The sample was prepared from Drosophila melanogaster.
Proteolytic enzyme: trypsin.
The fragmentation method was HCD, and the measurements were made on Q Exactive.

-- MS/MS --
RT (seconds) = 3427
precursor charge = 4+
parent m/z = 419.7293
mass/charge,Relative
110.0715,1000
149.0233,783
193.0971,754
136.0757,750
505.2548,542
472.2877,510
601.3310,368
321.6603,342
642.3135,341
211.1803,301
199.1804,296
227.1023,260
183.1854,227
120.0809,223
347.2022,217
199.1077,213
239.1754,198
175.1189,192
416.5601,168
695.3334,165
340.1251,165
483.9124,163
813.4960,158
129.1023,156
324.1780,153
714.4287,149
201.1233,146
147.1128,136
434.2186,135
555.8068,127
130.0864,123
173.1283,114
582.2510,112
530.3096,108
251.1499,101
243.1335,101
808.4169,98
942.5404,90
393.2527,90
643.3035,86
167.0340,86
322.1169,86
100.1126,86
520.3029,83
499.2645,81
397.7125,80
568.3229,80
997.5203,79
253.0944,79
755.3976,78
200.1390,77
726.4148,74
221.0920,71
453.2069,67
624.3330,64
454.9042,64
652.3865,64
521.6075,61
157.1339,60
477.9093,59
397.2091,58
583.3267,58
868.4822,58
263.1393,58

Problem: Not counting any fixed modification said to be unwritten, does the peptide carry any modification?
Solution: The answer is no.

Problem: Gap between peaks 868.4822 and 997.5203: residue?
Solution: It works out to 129.0381, which fits glutamate (E) (residue mass 129.0426).

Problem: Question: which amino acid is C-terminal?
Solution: That is arginine (R).

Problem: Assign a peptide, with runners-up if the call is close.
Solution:
1. LLSDHLELLHAQMR: very strong

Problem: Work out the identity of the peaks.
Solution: 110.0715 [immonium H], 175.1189 [y1], 199.1804 [a2], 321.6603 [y5++], 322.1169 [internal-SDH-H2O], 340.1251 [internal-SDH], 416.5601 [y10+++], 434.2186 [y3], 453.2069 [internal-LSDH], 454.9042 [y11+++], 483.9124 [y12+++], 499.2645 [y8++], 505.2548 [y4], 521.6075 [y13+++], 555.8068 [y9++], 624.3330 [y10++], 642.3135 [y5], 755.3976 [y6], 808.4169 [b7], 868.4822 [y7], 997.5203 [y8]